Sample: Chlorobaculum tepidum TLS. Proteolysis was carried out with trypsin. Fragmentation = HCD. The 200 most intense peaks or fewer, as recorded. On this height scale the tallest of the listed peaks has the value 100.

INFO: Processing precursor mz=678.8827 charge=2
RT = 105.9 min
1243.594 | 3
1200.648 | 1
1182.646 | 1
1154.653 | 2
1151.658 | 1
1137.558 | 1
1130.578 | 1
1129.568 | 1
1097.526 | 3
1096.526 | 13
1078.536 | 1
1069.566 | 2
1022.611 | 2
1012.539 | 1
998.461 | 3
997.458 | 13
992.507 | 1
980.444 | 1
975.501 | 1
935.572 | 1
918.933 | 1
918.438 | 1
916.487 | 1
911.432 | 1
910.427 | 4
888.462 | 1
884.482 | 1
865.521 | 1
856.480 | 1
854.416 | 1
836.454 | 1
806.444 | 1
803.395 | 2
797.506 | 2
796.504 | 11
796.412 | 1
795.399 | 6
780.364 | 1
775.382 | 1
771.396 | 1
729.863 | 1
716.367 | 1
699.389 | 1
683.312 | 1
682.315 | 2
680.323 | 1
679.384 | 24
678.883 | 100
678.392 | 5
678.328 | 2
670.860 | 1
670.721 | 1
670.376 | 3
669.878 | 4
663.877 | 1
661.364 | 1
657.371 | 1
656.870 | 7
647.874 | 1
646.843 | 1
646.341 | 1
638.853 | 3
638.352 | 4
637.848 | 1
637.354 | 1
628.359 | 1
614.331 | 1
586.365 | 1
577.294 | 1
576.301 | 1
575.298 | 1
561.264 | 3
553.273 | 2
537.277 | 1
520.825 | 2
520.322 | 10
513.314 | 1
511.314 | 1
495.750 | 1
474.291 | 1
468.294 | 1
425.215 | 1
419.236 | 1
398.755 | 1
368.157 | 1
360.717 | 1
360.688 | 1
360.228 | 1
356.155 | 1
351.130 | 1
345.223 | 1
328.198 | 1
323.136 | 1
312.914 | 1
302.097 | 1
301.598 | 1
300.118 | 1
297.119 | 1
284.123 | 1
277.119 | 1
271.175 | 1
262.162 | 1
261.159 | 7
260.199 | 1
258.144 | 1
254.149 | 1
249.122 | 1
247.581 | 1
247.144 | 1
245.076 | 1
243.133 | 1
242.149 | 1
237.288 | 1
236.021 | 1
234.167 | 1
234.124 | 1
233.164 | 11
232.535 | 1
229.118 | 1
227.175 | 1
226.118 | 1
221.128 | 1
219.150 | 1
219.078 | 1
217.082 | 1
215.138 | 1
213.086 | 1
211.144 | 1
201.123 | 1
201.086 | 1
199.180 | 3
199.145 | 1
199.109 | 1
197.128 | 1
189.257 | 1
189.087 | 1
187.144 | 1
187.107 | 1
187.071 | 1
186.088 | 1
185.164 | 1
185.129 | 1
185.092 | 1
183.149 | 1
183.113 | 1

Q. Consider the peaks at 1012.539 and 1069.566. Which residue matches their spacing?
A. The two peaks differ by 57.027; this matches glycine (G), residue mass 57.021.

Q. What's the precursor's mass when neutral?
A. Using (m/z − 1.00728) × 2, the mass is 1355.751 Da.

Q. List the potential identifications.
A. TSESRPLLQGLR
Reliability: 0.99
Other possibilities: none found

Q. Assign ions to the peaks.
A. 189.087 b2, 271.175 y2-NH3, 300.118 b3-H2O, 328.198 y3-NH3, 345.223 y3, 398.755 y7++, 468.294 y8-NH3++, 511.314 y9-H2O++, 520.322 y9++, 520.825 y9++ isotope, 561.264 b5, 586.365 y5, 628.359 y11++, 669.878 parent-H2O++, 670.376 parent-H2O++ isotope, 678.883 parent++, 679.384 parent++ isotope, 771.396 b7, 796.504 y7, 797.506 y7 isotope, 884.482 b8, 935.572 y8-NH3, 1012.539 b9, 1022.611 y9-NH3, 1069.566 b10, 1151.658 y10-NH3, 1154.653 a11, 1182.646 b11